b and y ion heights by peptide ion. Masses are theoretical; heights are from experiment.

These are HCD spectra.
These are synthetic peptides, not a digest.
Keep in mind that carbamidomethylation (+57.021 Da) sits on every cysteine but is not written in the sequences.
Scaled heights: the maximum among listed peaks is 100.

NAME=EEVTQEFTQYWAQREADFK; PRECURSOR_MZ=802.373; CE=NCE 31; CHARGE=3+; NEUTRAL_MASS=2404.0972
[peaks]
147.1128 (30) (y1+), 259.0925 (85) (b2+), 294.1812 (100) (y2+), 358.1609 (13) (b3+), 409.2082 (5) (y3+), 480.2453 (6) (y4+), 482.7460 (4) (y8++), 657.3173 (19) (y10++),
721.3466 (15) (y11++), 771.8704 (29) (y12++), 845.4046 (55) (y13++), 893.4476 (7) (y7+), 909.9259 (48) (y14++), 964.4847 (39) (y8+), 973.9552 (31) (y15++), 1024.4790 (62) (y16++),
1074.0133 (23) (y17++), 1150.5640 (33) (y9+), 1313.6273 (17) (y10+), 1441.6859 (5) (y11+), 1542.7335 (6) (y12+)
//

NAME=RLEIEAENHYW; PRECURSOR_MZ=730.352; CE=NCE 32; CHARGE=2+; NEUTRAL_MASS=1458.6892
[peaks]
205.0972 (11) (y1+), 368.1605 (14) (y2+), 399.2350 (4) (b3+), 421.2243 (1) (b7++), 505.2194 (4) (y3+), 512.3191 (4) (b4+), 546.7753 (62) (b9++), 619.2623 (4) (y4+),
628.3069 (17) (b10++), 641.3617 (10) (b5+), 712.3988 (6) (b6+), 841.4414 (22) (b7+), 955.4843 (100) (b8+), 1092.5432 (21) (b9+)
//

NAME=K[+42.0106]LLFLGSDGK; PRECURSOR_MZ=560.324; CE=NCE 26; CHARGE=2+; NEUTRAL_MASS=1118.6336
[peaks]
147.1128 (2) (y1+), 204.1343 (11) (y2+), 284.1969 (54) (b2+), 319.1612 (8) (y3+), 397.2809 (33) (b3+), 406.1932 (4) (y4+), 463.2147 (26) (y5+), 544.3494 (10) (b4+),
576.2988 (26) (y6+), 657.4334 (6) (b5+), 714.4549 (1) (b6+), 723.3672 (51) (y7+), 801.4869 (1) (b7+), 836.4512 (100) (y8+), 916.5139 (3) (b8+), 949.5353 (13) (y9+)
//

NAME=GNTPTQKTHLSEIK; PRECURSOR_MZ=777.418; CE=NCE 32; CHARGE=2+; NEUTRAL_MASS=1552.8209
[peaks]
147.1128 (21) (y1+), 172.0717 (35) (b2+), 260.1969 (35) (y2+), 273.1194 (23) (b3+), 389.2395 (5) (y3+), 476.2715 (30) (y4+), 483.2436 (5) (b9++), 539.7856 (9) (b10++),
583.3016 (7) (b11++), 589.3555 (14) (y5+), 592.8353 (9) (y10++), 641.3617 (100) (y11++), 647.8229 (33) (b12++), 691.8856 (26) (y12++), 704.3650 (14) (b13++), 726.4145 (16) (y6+),
748.9070 (5) (y13++), 827.4622 (28) (y7+), 955.5571 (19) (y8+), 965.4799 (5) (b9+), 1078.5640 (12) (b10+), 1083.6157 (9) (y9+), 1165.5961 (2) (b11+), 1184.6633 (12) (y10+),
1281.7162 (44) (y11+), 1294.6385 (14) (b12+), 1407.7227 (5) (b13+)
//

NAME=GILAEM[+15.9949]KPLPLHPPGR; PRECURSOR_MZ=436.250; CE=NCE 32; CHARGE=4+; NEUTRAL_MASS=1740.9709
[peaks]
171.1128 (13) (b2+), 175.1190 (4) (y1+), 213.6266 (19) (y4++), 282.1561 (15) (y5++), 284.1969 (3) (b3+), 329.1932 (13) (y3+), 387.2245 (22) (y7++), 420.2411 (4) (y11+++),
426.2459 (100) (y4+), 443.7665 (2) (y8++), 463.2553 (2) (y12+++), 485.2755 (2) (b9++), 486.9344 (14) (y13+++), 492.2929 (16) (y9++), 524.6291 (9) (y14+++), 556.3404 (8) (y10++),
563.3049 (14) (y5+), 629.8581 (3) (y11++), 676.3889 (3) (y6+), 694.3794 (3) (y12++), 729.8979 (3) (y13++), 773.4417 (13) (y7+), 886.5258 (1) (y8+), 983.5785 (8) (y9+)
//

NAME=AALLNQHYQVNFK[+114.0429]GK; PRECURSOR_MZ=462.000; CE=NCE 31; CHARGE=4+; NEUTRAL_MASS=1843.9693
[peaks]
143.0815 (77) (b2+), 147.1128 (30) (y1+), 204.1343 (77) (y2+), 256.1656 (42) (b3+), 297.1739 (5) (y4++), 354.1954 (7) (y5++), 369.2496 (6) (b4+), 446.2722 (76) (y3+),
520.2696 (7) (b9++), 593.3406 (71) (y4+), 617.8200 (48) (y9++), 681.8493 (12) (y10++), 707.3835 (76) (y5+), 738.8707 (100) (y11++), 795.4128 (77) (y12++), 806.4519 (17) (y6+),
911.4734 (9) (b8+), 934.5105 (13) (y7+), 1039.5320 (8) (b9+), 1097.5739 (17) (y8+)
//

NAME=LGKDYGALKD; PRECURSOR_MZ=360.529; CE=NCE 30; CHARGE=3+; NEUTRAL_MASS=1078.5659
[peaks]
134.0448 (23) (y1+), 171.1128 (4) (b2+), 223.6341 (4) (y4++), 262.1397 (100) (y2+), 299.2078 (3) (b3+), 375.2238 (32) (y3+), 414.2347 (10) (b4+), 446.2609 (14) (y4+),
455.2375 (9) (y8++), 483.7482 (34) (y9++), 503.2824 (30) (y5+), 634.3195 (6) (b6+), 666.3457 (30) (y6+), 705.3566 (26) (b7+), 781.3727 (53) (y7+)
//

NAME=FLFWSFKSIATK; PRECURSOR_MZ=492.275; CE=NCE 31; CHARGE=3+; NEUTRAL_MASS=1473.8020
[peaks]
147.1128 (19) (y1+), 248.1605 (14) (y2+), 261.1598 (31) (b2+), 319.1976 (10) (y3+), 397.7422 (2) (y7++), 432.2816 (4) (y4+), 441.2582 (16) (y8++), 519.3137 (20) (y5+),
534.2979 (49) (y9++), 607.8320 (100) (y10++), 647.4086 (13) (y6+), 664.3741 (32) (y11++), 794.4771 (17) (y7+), 881.5091 (75) (y8+), 1067.5884 (15) (y9+)
//

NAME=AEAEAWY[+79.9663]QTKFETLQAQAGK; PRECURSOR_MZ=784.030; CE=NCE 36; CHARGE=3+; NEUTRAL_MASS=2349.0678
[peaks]
147.1128 (24) (y1+), 201.0870 (100) (b2+), 204.1343 (22) (y2+), 272.1241 (39) (b3+), 275.1714 (30) (y3+), 403.2299 (6) (y4+), 474.2671 (28) (y5+), 602.3256 (7) (y6+),
816.4574 (16) (y8+), 846.9033 (6) (y14++), 939.9429 (5) (y15++), 945.5000 (15) (y9+), 975.4615 (10) (y16++), 1092.5684 (25) (y10+), 1220.6633 (6) (y11+), 1321.7111 (13) (y12+)
//

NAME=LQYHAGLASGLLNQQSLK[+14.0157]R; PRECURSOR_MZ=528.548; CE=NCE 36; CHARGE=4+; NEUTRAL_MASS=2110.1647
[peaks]
175.1190 (44) (y1+), 242.1499 (32) (b2+), 259.1765 (2) (y4++), 271.6397 (4) (b4++), 317.2296 (10) (y2+), 323.2057 (3) (y5++), 335.6690 (7) (b6++), 387.2350 (13) (y6++),
405.2133 (4) (b3+), 427.7296 (4) (b8++), 430.3136 (8) (y3+), 444.2565 (68) (y7++), 500.7986 (100) (y8++), 517.3456 (33) (y4+), 542.2722 (18) (b4+), 557.3406 (28) (y9++),
569.6602 (23) (y16+++), 585.8513 (68) (y10++), 613.3093 (18) (b5+), 624.0146 (1) (y17+++), 629.3673 (100) (y11++), 645.4042 (35) (y5+), 664.8859 (52) (y12++), 670.3307 (44) (b6+),
721.4279 (10) (y13++), 749.9387 (35) (y14++), 773.4628 (34) (y6+), 783.4148 (30) (b7+), 785.4572 (40) (y15++), 853.9866 (11) (y16++), 854.4519 (20) (b8+), 887.5057 (71) (y7+),
941.4839 (1) (b9+), 998.5054 (9) (b10+), 1000.5898 (36) (y8+), 1113.6738 (5) (y9+), 1170.6953 (8) (y10+), 1257.7274 (8) (y11+), 1328.7645 (4) (y12+)
//

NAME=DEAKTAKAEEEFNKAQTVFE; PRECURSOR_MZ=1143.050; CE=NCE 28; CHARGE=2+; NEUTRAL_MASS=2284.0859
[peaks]
245.0768 (4) (b2+), 295.1288 (8) (y2+), 316.1139 (4) (b3+), 394.1973 (3) (y3+), 444.2089 (5) (b4+), 495.2449 (3) (y4+), 545.2566 (9) (b5+), 616.2937 (12) (b6+),
623.3035 (6) (y5+), 694.3406 (2) (y6+), 744.3887 (10) (b7+), 796.3835 (5) (b14++), 815.4258 (11) (b8+), 822.4356 (6) (y7+), 831.9021 (9) (b15++), 895.9314 (32) (b16++),
921.4494 (2) (y16++), 936.4785 (5) (y8+), 944.4683 (10) (b9+), 946.4553 (27) (b17++), 985.4969 (5) (y17++), 995.9894 (100) (b18++), 1021.0154 (13) (y18++), 1069.5237 (49) (b19++),
1073.5110 (7) (b10+), 1083.5470 (4) (y9+), 1085.5367 (13) (y19++), 1202.5536 (8) (b11+), 1341.6321 (3) (y11+), 1349.6219 (4) (b12+), 1470.6747 (2) (y12+)
//